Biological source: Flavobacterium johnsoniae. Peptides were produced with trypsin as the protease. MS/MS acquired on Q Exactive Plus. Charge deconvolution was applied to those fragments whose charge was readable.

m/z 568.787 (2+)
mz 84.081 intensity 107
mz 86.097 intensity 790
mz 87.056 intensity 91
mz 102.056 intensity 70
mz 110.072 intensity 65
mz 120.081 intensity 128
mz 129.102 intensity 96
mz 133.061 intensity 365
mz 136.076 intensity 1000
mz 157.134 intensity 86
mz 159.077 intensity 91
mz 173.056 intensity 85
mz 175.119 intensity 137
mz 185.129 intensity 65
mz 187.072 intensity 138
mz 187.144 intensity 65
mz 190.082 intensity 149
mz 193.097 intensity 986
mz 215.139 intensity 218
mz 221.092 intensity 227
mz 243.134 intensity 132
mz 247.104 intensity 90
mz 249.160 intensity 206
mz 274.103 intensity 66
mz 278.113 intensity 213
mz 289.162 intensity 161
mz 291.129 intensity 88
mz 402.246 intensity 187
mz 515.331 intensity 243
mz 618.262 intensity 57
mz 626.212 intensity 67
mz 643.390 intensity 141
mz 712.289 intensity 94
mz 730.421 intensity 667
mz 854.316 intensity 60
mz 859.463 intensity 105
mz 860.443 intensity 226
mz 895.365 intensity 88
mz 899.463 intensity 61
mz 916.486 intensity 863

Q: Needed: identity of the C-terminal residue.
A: Arginine [R].

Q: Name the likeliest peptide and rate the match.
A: GYGESQLLNR
Reliability: high

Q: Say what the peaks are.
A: 175.119 is y1; 289.162 is y2; 402.246 is y3; 515.331 is y4; 643.390 is y5; 730.421 is y6; 859.463 is y7; 916.486 is y8; 221.092 is b2; 278.113 is b3; 899.463 is y8-NH3; 193.097 is a2; 159.077 is int GE-CO; 187.072 is int GE; 274.103 is int GES; 86.097 is immonium L/I; 87.056 is immonium N; 102.056 is immonium E; 136.076 is immonium Y

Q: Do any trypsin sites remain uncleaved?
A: The peptide contains none.

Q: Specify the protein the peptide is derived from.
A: OmpA/MotB domain protein (Fjoh_3950, A5FCV5), residues 619 to 628.

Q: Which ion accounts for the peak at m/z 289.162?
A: Ion y2 is the peak at m/z 289.162: the last 2 residues (NR), charge 1+.

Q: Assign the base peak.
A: What appears at m/z 136.076 is immonium Y, namely the immonium ion of tyrosine.